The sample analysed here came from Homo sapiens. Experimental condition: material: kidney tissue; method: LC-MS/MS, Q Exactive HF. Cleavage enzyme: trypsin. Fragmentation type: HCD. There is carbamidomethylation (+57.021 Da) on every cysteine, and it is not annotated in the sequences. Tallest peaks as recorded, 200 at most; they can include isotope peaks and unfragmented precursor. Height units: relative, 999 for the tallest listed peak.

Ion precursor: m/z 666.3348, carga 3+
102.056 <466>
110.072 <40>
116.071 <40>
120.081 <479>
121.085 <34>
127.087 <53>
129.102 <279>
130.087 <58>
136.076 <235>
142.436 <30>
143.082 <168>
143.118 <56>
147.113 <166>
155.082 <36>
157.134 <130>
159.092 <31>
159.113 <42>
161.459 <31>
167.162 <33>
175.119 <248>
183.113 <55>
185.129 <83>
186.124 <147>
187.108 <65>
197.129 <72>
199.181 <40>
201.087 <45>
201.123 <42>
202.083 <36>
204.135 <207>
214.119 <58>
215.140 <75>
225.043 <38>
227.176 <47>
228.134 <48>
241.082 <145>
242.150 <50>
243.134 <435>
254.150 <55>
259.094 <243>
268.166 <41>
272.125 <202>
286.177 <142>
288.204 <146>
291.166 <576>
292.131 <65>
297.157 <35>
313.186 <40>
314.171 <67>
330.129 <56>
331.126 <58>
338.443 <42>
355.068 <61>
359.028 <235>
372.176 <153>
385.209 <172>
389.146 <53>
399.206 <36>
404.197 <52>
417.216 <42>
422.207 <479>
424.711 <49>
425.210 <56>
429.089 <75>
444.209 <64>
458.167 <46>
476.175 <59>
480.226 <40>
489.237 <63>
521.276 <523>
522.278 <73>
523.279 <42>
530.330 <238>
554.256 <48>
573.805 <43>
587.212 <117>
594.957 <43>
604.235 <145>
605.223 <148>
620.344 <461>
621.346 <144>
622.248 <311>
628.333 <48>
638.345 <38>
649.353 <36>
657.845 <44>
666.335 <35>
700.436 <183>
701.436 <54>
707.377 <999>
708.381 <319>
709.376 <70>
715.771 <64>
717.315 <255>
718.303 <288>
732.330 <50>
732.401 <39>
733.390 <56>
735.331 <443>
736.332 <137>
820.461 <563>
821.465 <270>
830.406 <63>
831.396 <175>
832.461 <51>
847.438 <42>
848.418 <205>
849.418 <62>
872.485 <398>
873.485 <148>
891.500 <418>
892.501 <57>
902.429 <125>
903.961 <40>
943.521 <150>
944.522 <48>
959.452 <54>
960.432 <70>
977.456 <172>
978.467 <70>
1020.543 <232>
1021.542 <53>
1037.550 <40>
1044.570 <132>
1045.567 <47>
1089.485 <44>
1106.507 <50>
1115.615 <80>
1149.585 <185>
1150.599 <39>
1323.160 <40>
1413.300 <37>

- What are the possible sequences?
  QYNSEILEEAISVVMSGK
Assignment confidence: high

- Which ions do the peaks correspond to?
  147.113: y1 +K
204.135: y2 +G
291.166: y3 +S
422.207: y4 +M
521.276: y5 +V
620.344: y6 +V
707.377: y7 +S
820.461: y8 +I
891.500: y9 +A
1020.543: y10 +E
1149.585: y11 +E
292.131: b2 +QY
622.248: b5 +NSE
735.331: b6 +I
848.418: b7 +L
977.456: b8 +E
1106.507: b9 +E
129.102: y1-H2O
130.087: y1-NH3
186.124: y2-H2O
187.108: y2-NH3
404.197: y4-H2O
389.146: b3-NH3
476.175: b4-NH3
604.235: b5-H2O
605.223: b5-NH3
717.315: b6-H2O
718.303: b6-NH3
830.406: b7-H2O
831.396: b7-NH3
959.452: b8-H2O
960.432: b8-NH3
1089.485: b9-NH3
666.335: precursor^3+
157.134: int(AI-CO)
183.113: int(IS-H2O)
185.129: int(AI)
199.181: int(IL-CO)
201.087: int(EA)
201.123: int(IS)
202.083: int(NS)
215.140: int(EI-CO)
227.176: int(IL)
241.082: int(EE-H2O)
243.134: int(EI)
259.094: int(EE)
268.166: int(SVV-H2O)
286.177: int(SVV)
314.171: int(EAI)
330.129: int(EEA)
331.126: int(NSE)
372.176: int(LEE)
417.216: int(SVVM)
444.209: int(NSEI)
102.056: imm. E
136.076: imm. Y
522.278: y5 iso1
523.279: y5 iso2
621.346: y6 iso1
708.381: y7 iso1
736.332: b6 iso1
821.465: y8 iso1
849.418: b7 iso1
892.501: y9 iso1
978.467: b8 iso1
1021.542: y10 iso1
1150.599: y11 iso1

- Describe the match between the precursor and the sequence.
  The theoretical value, m/z 666.3347, yields a relative error of +0.1 ppm.

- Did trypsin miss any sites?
  The peptide contains none.